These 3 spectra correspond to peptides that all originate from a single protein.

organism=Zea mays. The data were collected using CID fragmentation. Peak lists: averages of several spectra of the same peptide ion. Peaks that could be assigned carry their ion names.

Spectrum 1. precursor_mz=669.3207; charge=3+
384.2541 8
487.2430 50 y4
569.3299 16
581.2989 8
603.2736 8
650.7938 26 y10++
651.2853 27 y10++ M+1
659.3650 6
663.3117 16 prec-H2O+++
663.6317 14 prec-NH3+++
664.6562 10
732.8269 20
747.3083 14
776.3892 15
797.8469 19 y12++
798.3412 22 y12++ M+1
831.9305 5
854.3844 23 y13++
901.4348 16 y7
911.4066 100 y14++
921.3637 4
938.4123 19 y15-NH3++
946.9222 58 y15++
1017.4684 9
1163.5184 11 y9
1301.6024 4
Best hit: LANLMYHFDWEVPNEK
Chance of being right: 99%

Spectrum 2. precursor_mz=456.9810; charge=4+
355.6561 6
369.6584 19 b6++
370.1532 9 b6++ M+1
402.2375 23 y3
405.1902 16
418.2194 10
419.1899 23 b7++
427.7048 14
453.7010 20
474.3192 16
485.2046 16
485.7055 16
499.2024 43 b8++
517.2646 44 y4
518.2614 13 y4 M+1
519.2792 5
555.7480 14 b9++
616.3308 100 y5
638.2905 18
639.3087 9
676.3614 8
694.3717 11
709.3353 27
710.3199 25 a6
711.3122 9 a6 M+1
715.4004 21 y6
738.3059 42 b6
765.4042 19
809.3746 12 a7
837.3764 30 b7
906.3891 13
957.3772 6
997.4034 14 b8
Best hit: HGREEEVC[+57.0215]LVVDNLR
Chance of being right: 99%

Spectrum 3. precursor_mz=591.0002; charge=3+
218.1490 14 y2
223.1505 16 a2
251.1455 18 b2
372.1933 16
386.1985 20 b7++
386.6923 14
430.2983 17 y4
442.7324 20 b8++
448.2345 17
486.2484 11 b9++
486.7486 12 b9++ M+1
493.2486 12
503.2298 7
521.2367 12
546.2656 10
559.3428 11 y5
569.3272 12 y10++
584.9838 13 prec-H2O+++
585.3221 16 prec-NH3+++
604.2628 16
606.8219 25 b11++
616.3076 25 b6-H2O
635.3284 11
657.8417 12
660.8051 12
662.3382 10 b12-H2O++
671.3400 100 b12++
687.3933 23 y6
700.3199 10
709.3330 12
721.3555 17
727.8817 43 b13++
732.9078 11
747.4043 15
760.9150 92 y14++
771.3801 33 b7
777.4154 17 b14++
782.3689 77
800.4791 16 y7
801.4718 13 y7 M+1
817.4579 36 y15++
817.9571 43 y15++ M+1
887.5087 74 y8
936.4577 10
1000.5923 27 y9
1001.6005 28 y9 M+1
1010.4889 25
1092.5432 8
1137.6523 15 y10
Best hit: HIGPQTHISLQELVAK
Chance of being right: 99%

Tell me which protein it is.
Cytochrome P450 71C3 (CYP71C3, P93703).

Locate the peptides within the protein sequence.
HIGPQTHISLQELVAK (72-87), HGREEEVCLVVDNLR (173-187), LANLMYHFDWEVPNEK (489-504).

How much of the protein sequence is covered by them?
Coverage by residue: 47 of 535 (9%).